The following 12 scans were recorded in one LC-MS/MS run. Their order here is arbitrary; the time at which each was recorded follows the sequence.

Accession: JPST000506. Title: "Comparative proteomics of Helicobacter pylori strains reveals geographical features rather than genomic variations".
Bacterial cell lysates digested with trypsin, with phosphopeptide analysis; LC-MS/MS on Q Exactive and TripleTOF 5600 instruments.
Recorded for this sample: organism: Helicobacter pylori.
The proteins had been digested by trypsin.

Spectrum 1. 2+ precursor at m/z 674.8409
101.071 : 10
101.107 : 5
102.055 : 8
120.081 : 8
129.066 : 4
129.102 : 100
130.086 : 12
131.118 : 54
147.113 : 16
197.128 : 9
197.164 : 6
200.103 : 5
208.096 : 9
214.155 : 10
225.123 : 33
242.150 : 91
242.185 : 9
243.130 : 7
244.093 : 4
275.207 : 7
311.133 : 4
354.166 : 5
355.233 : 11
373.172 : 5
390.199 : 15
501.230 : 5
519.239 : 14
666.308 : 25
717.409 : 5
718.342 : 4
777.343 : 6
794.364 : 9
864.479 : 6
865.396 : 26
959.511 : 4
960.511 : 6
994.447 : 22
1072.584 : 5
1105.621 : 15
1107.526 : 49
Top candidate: IQLEAQFENEK [99%]
Identified fragments: y1 147.11, y3 390.20, y4 519.24, y5 666.31, y6 794.36, y7 865.40, y8 994.45, y9 1107.53, b2 242.15, b3 355.23, y1-H2O 129.10, y1-NH3 130.09, y3-NH3 373.17, y4-H2O 501.23, y6-NH3 777.34, b2-NH3 225.12, a2 214.16, int AQ 200.10, int EN 244.09, immonium Q 101.07, immonium K 101.11, immonium E 102.06, immonium F 120.08
Apparently also in the isolation window: KLGALFAEELKK, 2+, precursor 673.91. Ions: b2 242.19, y2 275.21, y6 717.41, y7 864.48, b9 959.51, y10 1105.62
Elution time: 17.3 minutes

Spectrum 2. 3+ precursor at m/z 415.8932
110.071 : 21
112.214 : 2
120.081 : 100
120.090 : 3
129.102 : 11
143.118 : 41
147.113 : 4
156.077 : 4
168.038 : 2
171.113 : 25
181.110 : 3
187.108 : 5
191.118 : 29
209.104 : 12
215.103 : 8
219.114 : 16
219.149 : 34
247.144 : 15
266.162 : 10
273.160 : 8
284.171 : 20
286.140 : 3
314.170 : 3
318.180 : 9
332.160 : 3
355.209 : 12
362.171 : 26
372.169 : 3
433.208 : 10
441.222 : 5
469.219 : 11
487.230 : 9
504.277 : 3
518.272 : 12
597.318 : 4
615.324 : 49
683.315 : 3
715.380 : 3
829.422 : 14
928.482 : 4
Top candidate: VAFVDVPYAHK [99%]
Identified fragments: y1 147.11, y2 284.17, y3 355.21, y4 518.27, y5 615.32, y7 829.42, y8 928.48, b2 171.11, b3 318.18, y1-H2O 129.10, y2-H2O 266.16, a2 143.12, int AH-CO 181.11, int VD-CO 187.11, int AF-CO 191.12, int AH 209.10, int VD 215.10, int AF 219.11, int FV-CO 219.15, int FV 247.14, int VDV 314.17, int PYA 332.16, int FVD 362.17, int YAH 372.17, int AFVD 433.21, int PYAH 469.22, immonium H 110.07, immonium F 120.08
Elution time: 23.5 minutes

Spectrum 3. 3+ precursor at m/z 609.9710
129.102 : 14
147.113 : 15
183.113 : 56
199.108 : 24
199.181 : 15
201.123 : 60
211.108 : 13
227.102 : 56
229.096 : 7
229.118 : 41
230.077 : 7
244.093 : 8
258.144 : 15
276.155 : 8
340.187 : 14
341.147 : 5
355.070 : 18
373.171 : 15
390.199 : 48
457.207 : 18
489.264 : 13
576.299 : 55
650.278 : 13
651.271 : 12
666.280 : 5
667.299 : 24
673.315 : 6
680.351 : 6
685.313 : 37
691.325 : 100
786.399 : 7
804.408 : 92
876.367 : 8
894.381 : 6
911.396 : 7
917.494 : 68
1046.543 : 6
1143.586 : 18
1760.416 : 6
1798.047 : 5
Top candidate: EVLDNNPEIIDSVNEK [99%]
Identified fragments: y1 147.11, y2 276.16, y3 390.20, y4 489.26, y5 576.30, y6 691.33, y7 804.41, y8 917.49, y9 1046.54, y10 1143.59, b2 229.12, b6 685.31, y1-H2O 129.10, y2-H2O 258.14, y3-NH3 373.17, y6-H2O 673.32, y7-H2O 786.40, b2-H2O 211.11, b6-H2O 667.30, b8-NH3 894.38, a2 201.12, int PE-CO 199.11, int PE 227.10, int DN 230.08, int NE 244.09, int PEI 340.19, int NPE 341.15, int LDNN 457.21
Elution time: 44.5 minutes

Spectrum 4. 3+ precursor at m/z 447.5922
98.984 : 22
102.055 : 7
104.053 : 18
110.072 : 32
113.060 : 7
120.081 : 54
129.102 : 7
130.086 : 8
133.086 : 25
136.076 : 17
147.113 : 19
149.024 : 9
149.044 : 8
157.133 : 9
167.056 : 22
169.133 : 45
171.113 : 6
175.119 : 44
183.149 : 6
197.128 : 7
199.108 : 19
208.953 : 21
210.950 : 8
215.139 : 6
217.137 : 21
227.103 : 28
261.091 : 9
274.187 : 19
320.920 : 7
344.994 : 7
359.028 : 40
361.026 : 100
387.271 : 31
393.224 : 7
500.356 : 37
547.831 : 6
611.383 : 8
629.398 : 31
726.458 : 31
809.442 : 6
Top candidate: LMELGAPEIIVR [99%]
Identified fragments: y1 175.12, y2 274.19, y3 387.27, y4 500.36, y5 629.40, y6 726.46, y5-H2O 611.38, a2 217.14, immonium E 102.06, immonium M 104.05
Elution time: 116.2 minutes

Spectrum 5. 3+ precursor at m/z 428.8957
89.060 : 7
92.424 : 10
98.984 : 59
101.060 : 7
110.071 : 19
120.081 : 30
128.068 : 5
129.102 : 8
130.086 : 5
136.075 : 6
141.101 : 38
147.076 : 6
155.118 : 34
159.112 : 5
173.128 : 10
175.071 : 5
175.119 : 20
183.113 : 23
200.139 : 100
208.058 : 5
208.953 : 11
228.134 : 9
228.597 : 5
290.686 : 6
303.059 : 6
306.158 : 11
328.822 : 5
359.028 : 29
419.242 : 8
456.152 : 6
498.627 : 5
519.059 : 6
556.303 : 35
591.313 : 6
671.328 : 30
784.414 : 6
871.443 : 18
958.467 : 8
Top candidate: NIVSSIDHIMR [99%]
Identified fragments: y1 175.12, y2 306.16, y3 419.24, y4 556.30, y5 671.33, y6 784.41, y7 871.44, y8 958.47, b2 228.13, a2 200.14, int SS-CO 147.08, int SS 175.07, immonium H 110.07
Elution time: 84.0 minutes

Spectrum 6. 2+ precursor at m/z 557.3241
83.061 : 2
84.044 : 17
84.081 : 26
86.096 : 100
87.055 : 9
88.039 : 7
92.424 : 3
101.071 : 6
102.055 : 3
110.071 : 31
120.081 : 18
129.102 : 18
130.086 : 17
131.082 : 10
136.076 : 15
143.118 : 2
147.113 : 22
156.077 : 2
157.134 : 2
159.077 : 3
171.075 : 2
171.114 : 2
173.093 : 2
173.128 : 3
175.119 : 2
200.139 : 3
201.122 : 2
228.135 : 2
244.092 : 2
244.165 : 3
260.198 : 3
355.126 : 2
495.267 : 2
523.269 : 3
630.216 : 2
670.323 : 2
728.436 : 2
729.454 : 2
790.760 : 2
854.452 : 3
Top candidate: SALNHFLAIK [99%]
Identified fragments: y1 147.11, y2 260.20, y6 728.44, b2 159.08, b5 523.27, b6 670.32, b8 854.45, y1-H2O 129.10, y1-NH3 130.09, a2 131.08, a3 244.17, a5 495.27, int LN-CO 200.14, int LN 228.14, immonium K-NH3 84.08, immonium L/I 86.10, immonium N 87.06, immonium H 110.07, immonium F 120.08
Elution time: 41.7 minutes

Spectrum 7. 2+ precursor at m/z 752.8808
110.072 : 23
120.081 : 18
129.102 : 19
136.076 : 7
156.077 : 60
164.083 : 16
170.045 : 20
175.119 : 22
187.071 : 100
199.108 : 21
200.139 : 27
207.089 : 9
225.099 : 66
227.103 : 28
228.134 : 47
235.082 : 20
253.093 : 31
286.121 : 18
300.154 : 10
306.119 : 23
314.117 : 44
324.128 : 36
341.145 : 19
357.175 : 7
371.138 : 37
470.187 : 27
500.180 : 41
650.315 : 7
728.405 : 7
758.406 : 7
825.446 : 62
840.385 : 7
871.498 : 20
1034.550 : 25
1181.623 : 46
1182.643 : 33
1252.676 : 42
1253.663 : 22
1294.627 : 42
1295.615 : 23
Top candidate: DHAFYLNNLIER [99%]
Identified fragments: y1 175.12, y6 758.41, y7 871.50, y8 1034.55, y9 1181.62, y10 1252.68, b2 253.09, b3 324.13, b2-H2O 235.08, b3-H2O 306.12, a2 225.10, immonium H 110.07, immonium F 120.08, immonium Y 136.08
Elution time: 114.6 minutes

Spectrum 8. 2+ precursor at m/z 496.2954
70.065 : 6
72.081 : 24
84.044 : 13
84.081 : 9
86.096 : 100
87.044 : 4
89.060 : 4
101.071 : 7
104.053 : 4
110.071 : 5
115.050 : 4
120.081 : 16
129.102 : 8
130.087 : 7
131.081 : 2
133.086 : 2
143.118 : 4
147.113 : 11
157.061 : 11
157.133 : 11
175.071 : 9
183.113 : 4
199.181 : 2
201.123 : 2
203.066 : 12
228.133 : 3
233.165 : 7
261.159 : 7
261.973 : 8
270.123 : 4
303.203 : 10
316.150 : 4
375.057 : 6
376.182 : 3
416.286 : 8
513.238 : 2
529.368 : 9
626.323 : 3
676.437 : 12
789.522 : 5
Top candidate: SDLFLIGVK [99%]
Identified fragments: y1 147.11, y3 303.20, y4 416.29, y5 529.37, y6 676.44, y7 789.52, b2 203.07, b3 316.15, y1-H2O 129.10, y1-NH3 130.09, a2 175.07, int LF-CO 233.17, int LF 261.16, immonium V 72.08, immonium K-NH3 84.08, immonium L/I 86.10, immonium F 120.08
Elution time: 117.1 minutes

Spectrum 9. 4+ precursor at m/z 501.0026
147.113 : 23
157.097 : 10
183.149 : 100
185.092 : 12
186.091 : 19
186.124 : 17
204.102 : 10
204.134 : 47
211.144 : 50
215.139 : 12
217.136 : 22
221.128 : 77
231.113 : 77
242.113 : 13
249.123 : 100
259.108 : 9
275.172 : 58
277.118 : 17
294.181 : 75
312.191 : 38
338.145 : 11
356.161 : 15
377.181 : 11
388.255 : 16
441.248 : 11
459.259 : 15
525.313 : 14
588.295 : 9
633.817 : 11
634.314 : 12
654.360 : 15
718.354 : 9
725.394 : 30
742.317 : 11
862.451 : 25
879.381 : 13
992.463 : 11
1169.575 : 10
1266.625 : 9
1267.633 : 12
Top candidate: EFPLTFPSGYHAEHLAGK [99%]
Identified fragments: y1 147.11, y2 204.13, y3 275.17, y4 388.26, y5 525.31, y6 654.36, y7 725.39, y8 862.45, y11 1169.58, y12 1266.63, y12(2+) 633.82, b2 277.12, y2-H2O 186.12, b2-H2O 259.11, b3-H2O 356.16, a2 249.12, int PSG 242.11, int PLT-H2O 294.18, int PLT 312.19, int HAE 338.15, int FPLT 459.26, y12(2+) iso1 634.31, y12 iso1 1267.63
Elution time: 83.1 minutes

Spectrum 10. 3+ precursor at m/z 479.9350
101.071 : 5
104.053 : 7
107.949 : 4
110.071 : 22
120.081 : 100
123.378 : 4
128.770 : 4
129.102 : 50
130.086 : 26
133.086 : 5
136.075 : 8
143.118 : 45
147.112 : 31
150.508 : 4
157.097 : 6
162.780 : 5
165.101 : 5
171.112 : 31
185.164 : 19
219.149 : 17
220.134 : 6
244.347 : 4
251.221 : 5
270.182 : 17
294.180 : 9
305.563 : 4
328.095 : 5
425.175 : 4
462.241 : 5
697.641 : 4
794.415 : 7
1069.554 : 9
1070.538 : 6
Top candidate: VGIVFQSHYLFK [99%]
Identified fragments: y1 147.11, y2 294.18, y6 794.42, y8 1069.55, b2 157.10, b3 270.18, y1-NH3 130.09, a2 129.10, int GI-CO 143.12, int GI 171.11, immonium Q 101.07, immonium H 110.07, immonium F 120.08, immonium Y 136.08
Elution time: 102.0 minutes

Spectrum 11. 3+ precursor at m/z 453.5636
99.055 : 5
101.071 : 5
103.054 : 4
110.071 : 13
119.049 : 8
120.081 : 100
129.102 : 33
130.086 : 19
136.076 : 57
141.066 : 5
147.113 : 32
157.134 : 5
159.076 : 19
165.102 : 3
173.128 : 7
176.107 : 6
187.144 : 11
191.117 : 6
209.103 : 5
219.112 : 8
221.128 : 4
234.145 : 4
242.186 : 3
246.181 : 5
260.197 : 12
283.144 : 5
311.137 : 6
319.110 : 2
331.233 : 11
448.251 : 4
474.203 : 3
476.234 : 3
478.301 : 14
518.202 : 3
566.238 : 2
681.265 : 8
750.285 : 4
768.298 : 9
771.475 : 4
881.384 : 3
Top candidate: YDRMDSLFALK [99%]
Identified fragments: y1 147.11, y2 260.20, y3 331.23, y4 478.30, b4 566.24, b5 681.27, b6 768.30, b7 881.38, y1-H2O 129.10, y1-NH3 130.09, y2-H2O 242.19, b6-H2O 750.29, int FA-CO 191.12, int FA 219.11, int DRMD 518.20, immonium F 120.08, immonium Y 136.08
Elution time: 95.8 minutes

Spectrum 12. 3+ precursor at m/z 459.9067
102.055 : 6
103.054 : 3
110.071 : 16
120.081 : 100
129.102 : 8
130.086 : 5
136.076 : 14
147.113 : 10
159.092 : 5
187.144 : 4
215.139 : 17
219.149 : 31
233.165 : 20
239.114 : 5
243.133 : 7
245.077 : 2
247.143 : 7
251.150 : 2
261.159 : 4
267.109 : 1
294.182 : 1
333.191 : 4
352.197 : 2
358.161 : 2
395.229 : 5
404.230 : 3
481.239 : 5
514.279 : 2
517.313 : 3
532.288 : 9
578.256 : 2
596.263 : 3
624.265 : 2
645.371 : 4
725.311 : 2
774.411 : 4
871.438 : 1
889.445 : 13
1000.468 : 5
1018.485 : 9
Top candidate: VFLEDEIHTFK [99%]
Identified fragments: y1 147.11, y2 294.18, y3 395.23, y4 532.29, y5 645.37, y6 774.41, y7 889.45, y8 1018.49, b2 247.14, y1-H2O 129.10, y1-NH3 130.09, y4-H2O 514.28, y7-H2O 871.44, y8-H2O 1000.47, a2 219.15, int FL-CO 233.17, int HT 239.11, int LE 243.13, int ED 245.08, int IH 251.15, int FL 261.16, int LED 358.16, immonium E 102.06, immonium H 110.07, immonium F 120.08
Apparently also in the isolation window: TLHEIYTLAWK, 3+, precursor 458.92. Ions: b2 215.14, y2 333.19, b3 352.20, y3 404.23, b4 481.24, y4 517.31
Elution time: 85.0 minutes